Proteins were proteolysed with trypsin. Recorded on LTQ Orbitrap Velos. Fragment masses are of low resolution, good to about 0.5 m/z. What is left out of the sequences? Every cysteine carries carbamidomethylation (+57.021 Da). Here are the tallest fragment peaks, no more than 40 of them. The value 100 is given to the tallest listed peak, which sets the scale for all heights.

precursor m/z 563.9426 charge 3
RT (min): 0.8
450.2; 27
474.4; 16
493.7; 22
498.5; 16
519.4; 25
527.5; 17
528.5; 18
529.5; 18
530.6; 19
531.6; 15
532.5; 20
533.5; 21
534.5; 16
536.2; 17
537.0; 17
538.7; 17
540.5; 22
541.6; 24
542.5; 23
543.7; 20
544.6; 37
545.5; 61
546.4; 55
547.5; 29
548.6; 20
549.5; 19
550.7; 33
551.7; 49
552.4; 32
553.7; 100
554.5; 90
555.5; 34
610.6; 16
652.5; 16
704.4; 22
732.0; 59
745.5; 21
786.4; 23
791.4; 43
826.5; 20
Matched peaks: 474.4 [y(4)], 704.4 [y(6)], 791.4 [y(7)], 786.4 [b(7)], 450.2 [b(8)++], 551.7 [b(10)++]
Best hit: LGAQQCQLSDDSLVR
Match confidence: very likely, 90%
Formula: C68H116N22O26S | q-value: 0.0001 | Stretches of unproven order: L1-Q7, S12-R15